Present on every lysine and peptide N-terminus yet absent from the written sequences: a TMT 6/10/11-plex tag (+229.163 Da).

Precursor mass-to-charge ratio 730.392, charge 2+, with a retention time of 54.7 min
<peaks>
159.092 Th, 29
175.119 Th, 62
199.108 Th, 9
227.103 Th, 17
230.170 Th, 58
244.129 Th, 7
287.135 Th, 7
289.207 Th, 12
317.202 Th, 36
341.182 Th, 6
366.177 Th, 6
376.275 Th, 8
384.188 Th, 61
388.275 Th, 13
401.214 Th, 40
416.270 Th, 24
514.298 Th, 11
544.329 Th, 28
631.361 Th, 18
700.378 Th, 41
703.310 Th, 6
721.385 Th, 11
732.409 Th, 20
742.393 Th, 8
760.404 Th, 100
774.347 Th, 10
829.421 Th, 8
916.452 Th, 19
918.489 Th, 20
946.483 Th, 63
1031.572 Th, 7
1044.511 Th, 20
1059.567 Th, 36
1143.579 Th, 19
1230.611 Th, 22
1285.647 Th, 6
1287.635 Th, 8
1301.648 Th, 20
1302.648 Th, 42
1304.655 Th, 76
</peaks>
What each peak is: 175.119 = y1, 401.214 = y3, 514.298 = y4, 700.378 = y5, 829.421 = y6, 916.452 = y7, 1044.511 = y8, 1143.579 = y9, 317.202 = b1, 416.270 = b2, 544.329 = b3, 631.361 = b4, 760.404 = b5, 946.483 = b6, 1059.567 = b7, 287.135 = y2-NH3, 384.188 = y3-NH3, 742.393 = b5-H2O, 289.207 = a1, 388.275 = a2, 732.409 = a5, 918.489 = a6, 1031.572 = a7, 721.385 = parent-H2O^2, 199.108 = internal PE-CO, 227.103 = internal PE, 159.092 = Imm-W, 230.170 = tag ion
Peptide: SVQSEWLPER (confidence 0.99)
Mods: only the fixed ones
Molecular formula: C62[13C]4H103N16[15N]O20
Intensity explained: 79%
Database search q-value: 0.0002
From protein: E3 ubiquitin-protein ligase lubel (LUBEL, Q8IPJ3)
Species: Drosophila melanogaster
Observed mass: 1458.769 Da
Order not fixed by the main ion series: P8-E9

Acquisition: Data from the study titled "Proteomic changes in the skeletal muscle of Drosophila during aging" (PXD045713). Sample from Drosophila melanogaster. The proteins underwent trypsin digestion. Instrument and fragmentation method: Orbitrap Fusion, HCD.